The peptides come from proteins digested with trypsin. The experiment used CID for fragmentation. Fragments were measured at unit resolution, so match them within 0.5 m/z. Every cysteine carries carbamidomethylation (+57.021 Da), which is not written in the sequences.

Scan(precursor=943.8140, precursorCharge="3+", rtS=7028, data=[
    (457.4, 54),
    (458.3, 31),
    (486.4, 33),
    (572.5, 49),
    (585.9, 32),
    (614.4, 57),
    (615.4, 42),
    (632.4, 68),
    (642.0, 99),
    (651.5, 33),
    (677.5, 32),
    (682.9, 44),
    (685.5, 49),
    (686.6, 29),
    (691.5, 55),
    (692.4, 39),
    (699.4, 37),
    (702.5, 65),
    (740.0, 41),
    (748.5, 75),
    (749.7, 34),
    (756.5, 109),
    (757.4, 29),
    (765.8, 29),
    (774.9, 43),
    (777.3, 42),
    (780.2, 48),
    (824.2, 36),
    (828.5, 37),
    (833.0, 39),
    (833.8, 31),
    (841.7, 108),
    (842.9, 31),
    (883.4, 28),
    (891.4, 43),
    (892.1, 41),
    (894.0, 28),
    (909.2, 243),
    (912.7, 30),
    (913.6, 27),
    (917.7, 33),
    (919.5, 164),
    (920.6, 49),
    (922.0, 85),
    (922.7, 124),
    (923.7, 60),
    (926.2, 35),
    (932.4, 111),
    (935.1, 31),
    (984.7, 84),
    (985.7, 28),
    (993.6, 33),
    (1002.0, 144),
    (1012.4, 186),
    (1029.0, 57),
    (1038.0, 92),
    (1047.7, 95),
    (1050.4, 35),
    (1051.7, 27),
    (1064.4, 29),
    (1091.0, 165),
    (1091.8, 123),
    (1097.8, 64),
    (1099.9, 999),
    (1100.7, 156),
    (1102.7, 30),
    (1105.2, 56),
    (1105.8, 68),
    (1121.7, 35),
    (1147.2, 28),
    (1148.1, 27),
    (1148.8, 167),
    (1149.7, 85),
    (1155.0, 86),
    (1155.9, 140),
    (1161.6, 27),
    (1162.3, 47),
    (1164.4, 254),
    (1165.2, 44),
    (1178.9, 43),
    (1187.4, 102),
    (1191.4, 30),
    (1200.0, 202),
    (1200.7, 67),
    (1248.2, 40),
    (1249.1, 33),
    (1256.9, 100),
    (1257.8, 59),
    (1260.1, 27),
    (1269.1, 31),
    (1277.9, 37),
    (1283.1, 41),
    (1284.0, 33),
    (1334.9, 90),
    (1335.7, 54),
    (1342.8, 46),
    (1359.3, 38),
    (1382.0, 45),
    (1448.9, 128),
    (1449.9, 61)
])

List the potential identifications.
1. LGFNAEPVRLGQVNGETQYALDYFK	confident, 99%

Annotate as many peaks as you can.
- y3 +YFK, 457.4
- y4 +D, 572.5
- y5 +L, 685.5
- y6 +A, 756.5
- y7 +Y, 919.5
- y8 +Q, 1047.7
- y9 +T, 1148.8
- y10 +E, 1277.9
- y11 +G, 1334.9
- y12 +N, 1448.9
- y17^2, 1002.0
- y19^2 +PV, 1099.9
- y20^2 +E, 1164.4
- y21^2 +A, 1200.0
- y22^2 +N, 1256.9
- b8, 828.5
- b9 +R, 984.7
- b10 +L, 1097.8
- b11 +G, 1155.0
- b12^2 +Q, 642.0
- b13 +V, 1382.0
- b13^2, 691.5
- b16^2 +NGE, 841.7
- b19^2 +TQY, 1038.0
- b22^2 +ALD, 1187.4
- y5+i, 686.6
- y6+i, 757.4
- y7+i, 920.6
- b9+i, 985.7
- y9+i, 1149.7
- y11+i, 1335.7
- y12+i, 1449.9

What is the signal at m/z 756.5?
m/z 756.5 = y6; the last 6 residues (ALDYFK), charge 1+.